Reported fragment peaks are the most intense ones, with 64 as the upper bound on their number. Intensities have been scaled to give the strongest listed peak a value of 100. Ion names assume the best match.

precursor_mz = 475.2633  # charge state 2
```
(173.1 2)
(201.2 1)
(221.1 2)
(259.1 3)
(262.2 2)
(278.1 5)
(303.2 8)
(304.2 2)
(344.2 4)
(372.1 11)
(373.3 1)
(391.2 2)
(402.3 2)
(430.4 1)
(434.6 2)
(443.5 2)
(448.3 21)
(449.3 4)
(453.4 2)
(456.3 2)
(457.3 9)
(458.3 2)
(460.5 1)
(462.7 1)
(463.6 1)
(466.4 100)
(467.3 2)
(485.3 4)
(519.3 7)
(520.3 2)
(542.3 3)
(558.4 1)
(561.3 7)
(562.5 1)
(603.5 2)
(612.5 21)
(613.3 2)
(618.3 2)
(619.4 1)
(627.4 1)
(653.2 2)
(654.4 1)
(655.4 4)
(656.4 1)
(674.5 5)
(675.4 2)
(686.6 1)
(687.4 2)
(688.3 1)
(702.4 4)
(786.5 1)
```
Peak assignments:
ion	m/z
y2 +MK	278.1
y4 +GI	448.3
y5 +I	561.3
y6 +I	674.5
b2-NH3	259.1
b3-NH3	372.1
b4-NH3	485.3
b5-NH3	542.3
b6-NH3	655.4
precursor-H2O++	466.4
y4 isotope	449.3
y5 isotope	562.5
b6-NH3 isotope	656.4
y6 isotope	675.4
Shortlist:
  QM[Oxidation]IIGIMK - 0.99
Modified residues: oxidation on M2
Formula: C41H76N10O11S2
Precursor mass error: -1.7 ppm
Backbone bonds with an ion: 4 of 7
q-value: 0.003
Observed mass: 948.512 Da

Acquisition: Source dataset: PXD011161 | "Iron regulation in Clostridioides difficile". Taxon: Clostridioides difficile 050-P50-2011. Experimental condition: material: cells (cytoplasmic proteome); genotype: wild type; treatment: low iron; dose: 0.2 µM iron; time: exponential growth phase; medium: Clostridium difficile minimal medium (CDMM). Proteins were subjected to digestion with trypsin. Mass spectrometer: LTQ Orbitrap Elite. Fragmentation method: CID. Fragment m/z values are accurate only to about 0.5.